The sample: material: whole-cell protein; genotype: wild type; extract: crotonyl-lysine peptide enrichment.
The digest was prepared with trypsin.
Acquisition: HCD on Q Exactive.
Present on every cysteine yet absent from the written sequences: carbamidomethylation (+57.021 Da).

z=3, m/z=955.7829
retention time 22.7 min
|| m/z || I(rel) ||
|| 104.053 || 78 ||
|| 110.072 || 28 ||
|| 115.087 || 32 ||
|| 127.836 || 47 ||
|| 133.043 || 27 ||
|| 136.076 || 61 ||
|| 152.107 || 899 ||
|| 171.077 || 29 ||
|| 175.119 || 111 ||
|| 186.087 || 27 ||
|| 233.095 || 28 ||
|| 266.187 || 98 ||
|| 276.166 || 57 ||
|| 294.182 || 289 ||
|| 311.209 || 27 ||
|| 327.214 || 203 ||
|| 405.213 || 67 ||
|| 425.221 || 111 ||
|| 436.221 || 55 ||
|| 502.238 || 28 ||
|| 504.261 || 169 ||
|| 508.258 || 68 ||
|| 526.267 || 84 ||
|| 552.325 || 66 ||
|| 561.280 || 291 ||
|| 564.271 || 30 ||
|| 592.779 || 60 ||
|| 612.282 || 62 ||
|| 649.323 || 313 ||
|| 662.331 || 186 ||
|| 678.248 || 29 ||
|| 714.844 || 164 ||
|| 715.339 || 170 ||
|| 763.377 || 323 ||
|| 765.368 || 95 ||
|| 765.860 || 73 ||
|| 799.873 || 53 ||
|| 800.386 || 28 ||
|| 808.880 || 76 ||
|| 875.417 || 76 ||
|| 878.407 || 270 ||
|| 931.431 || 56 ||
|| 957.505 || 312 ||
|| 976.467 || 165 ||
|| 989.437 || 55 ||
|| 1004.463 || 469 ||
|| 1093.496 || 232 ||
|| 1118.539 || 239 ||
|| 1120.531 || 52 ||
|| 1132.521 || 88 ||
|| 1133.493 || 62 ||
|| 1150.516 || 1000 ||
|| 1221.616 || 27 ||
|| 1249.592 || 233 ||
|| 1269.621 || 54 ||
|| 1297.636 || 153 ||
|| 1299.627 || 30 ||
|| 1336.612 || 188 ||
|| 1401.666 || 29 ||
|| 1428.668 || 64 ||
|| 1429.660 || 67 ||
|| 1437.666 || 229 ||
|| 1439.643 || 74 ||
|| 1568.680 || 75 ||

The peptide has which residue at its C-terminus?
Residue: arginine (R).

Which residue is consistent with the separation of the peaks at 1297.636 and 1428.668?
The gap is 131.032, which matches methionine (M), residue mass 131.040.

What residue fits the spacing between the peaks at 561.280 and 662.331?
The gap amounts to 101.051; the matching residue is threonine (T) at residue mass 101.048.

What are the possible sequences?
GIRPGAYCEPK(cr)MTSVGSQDTTGPMTR, probability 99%

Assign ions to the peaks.
- y(11), 1150.52
- b(9), 1004.46
- y(7), 763.38
- b(11)^2+, 649.32
- y(5), 561.28
- int PK(cr), 294.18
- y(8), 878.41
- y(12), 1249.59
- y(10), 1093.50
- y(14), 1437.67
- b(3), 327.21
- y(13), 1336.61
- y(6), 662.33
- y(4), 504.26
- a(9), 976.47
- b(12)^2+, 714.84
- b(11), 1297.64
- y(1), 175.12
- int PK(cr)M, 425.22
- int PK(cr)-CO, 266.19
- b(13)^2+, 765.37
- y(11)-H2O, 1132.52
- int PK(cr)MT, 526.27
- immonium M, 104.05
- b(8), 875.42
- b(14)^2+, 808.88
- b(12) isotope, 1429.66
- b(6), 552.33
- b(12), 1428.67
- y(11)-NH3, 1133.49
- immonium Y, 136.08
- y(2), 276.17
- y(17)^2+, 931.43
- y(9)-NH3, 989.44
- b(14)-H2O^2+, 799.87
- int MT, 233.10
- immonium C(cam), 133.04

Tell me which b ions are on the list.
b3, b6, b8, b9, b11, b12, b13 and b14.

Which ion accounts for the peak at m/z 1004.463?
It is b(9) at m/z 1004.463: the first 9 residues (GIRPGAYCE), charge 1+.

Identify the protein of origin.
Aconitate hydratase B (acnB, P36683), residues 397 to 422.